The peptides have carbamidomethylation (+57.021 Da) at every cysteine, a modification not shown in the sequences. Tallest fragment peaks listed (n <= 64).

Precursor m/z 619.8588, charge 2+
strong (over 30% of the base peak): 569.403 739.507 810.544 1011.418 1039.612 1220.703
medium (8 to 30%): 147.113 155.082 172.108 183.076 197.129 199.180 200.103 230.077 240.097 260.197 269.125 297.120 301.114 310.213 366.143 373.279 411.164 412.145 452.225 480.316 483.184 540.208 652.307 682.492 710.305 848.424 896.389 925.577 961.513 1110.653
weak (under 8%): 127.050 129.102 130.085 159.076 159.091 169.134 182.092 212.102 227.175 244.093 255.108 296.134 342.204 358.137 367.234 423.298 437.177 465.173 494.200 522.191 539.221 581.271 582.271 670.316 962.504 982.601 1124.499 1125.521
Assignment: QAGGN(+0.98)AGIPVIIK
Confidence: confident
Modifications: deamidation on N5; Chemical formula: C55H95N15O17; Calculated mass: 1237.7030 Da; Precursor error: +0.0 ppm; Backbone bonds with an ion: 11 of 12; Residues whose order the peaks leave open: P9-V10
Fragment assignments: 147.113: y1, 260.197: y2, 373.279: y3, 569.403: y5, 682.492: y6, 739.507: y7, 810.544: y8, 925.577: y9, 982.601: y10, 1039.612: y11, 1110.653: y12, 200.103: b2, 670.316: b8, 129.102: y1-H2O, 130.085: y1-NH3, 182.092: b2-H2O, 183.076: b2-NH3, 240.097: b3-NH3, 296.134: b4-H2O, 297.120: b4-NH3, 411.164: b5-H2O, 412.145: b5-NH3, 483.184: b6-NH3, 539.221: b7-H2O, 540.208: b7-NH3, 652.307: b8-H2O, 848.424: b10-H2O, 961.513: b11-H2O, 962.504: b11-NH3, 172.108: a2, 169.134: int(PV-CO), 197.129: int(PV), 199.180: int(II-CO), 227.175: int(II), 230.077: int(GGN(+0.98)), 244.093: int(GN(+0.98)A), 301.114: int(AGGN(+0.98)), 310.213: int(IPV), 367.234: int(GIPV), 423.298: int(IPVI)

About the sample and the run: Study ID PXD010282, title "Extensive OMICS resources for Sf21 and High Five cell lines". The study's record names Spodoptera frugiperda and Trichoplusia ni. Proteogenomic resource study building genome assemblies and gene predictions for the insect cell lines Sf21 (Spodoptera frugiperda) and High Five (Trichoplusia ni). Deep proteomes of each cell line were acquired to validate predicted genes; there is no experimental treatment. Conditions of this sample: strain: High Five; material: cells; extract: tryptic peptides, high pH reversed-phase prefractionated; method: MaxQuant Andromeda peak list, HCD FTMS. Cleavage enzyme: trypsin. Fragments with a clear isotope pattern were recalculated as singly charged ions.